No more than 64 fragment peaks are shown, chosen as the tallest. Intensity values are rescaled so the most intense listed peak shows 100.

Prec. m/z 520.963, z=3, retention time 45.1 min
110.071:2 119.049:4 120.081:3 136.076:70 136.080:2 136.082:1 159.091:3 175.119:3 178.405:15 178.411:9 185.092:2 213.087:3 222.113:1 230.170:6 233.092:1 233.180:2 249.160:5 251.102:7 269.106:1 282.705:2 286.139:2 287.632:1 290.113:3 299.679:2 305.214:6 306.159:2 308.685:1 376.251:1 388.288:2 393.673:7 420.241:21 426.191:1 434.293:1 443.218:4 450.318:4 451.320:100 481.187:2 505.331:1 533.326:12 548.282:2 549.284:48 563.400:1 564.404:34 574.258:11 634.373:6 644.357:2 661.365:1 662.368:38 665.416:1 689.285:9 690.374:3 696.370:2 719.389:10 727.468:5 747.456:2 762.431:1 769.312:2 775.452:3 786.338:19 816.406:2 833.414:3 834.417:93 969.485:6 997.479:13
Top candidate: (tmtpro)-DELGDYLK(tmtpro)
Assignment confidence: near certain
Chemical formula: C58[13C]14H115N11[15N]4O22
Matched intensity: 73%
Bonds covered: 7 of 7
Source protein: Large ribosomal subunit protein mL46 (MRPL46, Q9H2W6)
Protein's organism: Homo sapiens
Precursor neutral mass: 1559.867 Da
Peak labels: [(451.320, "y1"), (834.417, "b5"), (136.076, "Y immonium"), (549.284, "b2"), (662.368, "b3"), (564.404, "y2"), (420.241, "b1"), (997.479, "b6"), (719.389, "b4"), (634.373, "a3"), (305.214, "whole tag"), (969.485, "a6"), (727.468, "y3"), (282.705, "y2^2+"), (286.139, "int(LGD)"), (816.406, "b5-H2O"), (644.357, "b3-H2O"), (434.293, "y1-NH3")]

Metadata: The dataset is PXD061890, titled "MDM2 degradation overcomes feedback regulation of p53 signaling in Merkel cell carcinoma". The sample originates from Homo sapiens. Digestion protease: trypsin. The measurements used Orbitrap Fusion Lumos as the mass spectrometer and HCD for fragmentation.